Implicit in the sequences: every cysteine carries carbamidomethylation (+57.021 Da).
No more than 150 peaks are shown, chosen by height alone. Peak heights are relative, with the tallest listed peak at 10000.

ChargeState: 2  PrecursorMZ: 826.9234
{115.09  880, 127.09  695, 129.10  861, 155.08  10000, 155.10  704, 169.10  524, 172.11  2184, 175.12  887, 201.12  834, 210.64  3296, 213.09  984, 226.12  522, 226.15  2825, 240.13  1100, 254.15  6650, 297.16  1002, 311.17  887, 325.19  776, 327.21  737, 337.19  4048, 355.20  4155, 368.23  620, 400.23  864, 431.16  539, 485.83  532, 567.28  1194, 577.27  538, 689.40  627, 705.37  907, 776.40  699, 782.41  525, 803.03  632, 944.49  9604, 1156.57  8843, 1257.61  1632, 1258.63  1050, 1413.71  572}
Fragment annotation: y1 +R 175.12 | y3 +PQ 400.23 | y6 +FSA 705.37 | y7 +A 776.40 | y9 +PA 944.49 | y11 +PD 1156.57 | y12 +T 1257.61 | y14 +GV 1413.71 | b3 +AAP 240.13 | b4 +G 297.16 | y16-18(2+) 782.41 | a2 115.09 | internal-PGV 254.15 | internal-APGV 325.19 | internal-PGVT 355.20 | internal-PGVTPD 567.28
Interpretation: AAPGVTPDPAAFSAPQR
Confidence in the match: confident
Formula: C73H113N21O23; Theoretical neutral mass: 1651.8318 Da; Precursor error: +0.3 ppm; Backbone bonds with an ion: 9 of 16; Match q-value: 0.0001; Taxon: Cupriavidus necator; Observed mass: 1651.832 Da

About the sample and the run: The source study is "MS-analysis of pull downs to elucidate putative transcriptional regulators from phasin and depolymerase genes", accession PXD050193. The analysed material came from Cupriavidus necator H16. Sample details: strain: Re2058/pCB113 (derived from H16); material: promoter pull-down eluate from crude protein extract; medium: mineral salts medium with canola oil and urea; treatment: promoter DNA pull-down. The protease here was trypsin. These spectra were measured on Q Exactive HF. Fragments with a clear isotope pattern were recalculated as singly charged ions.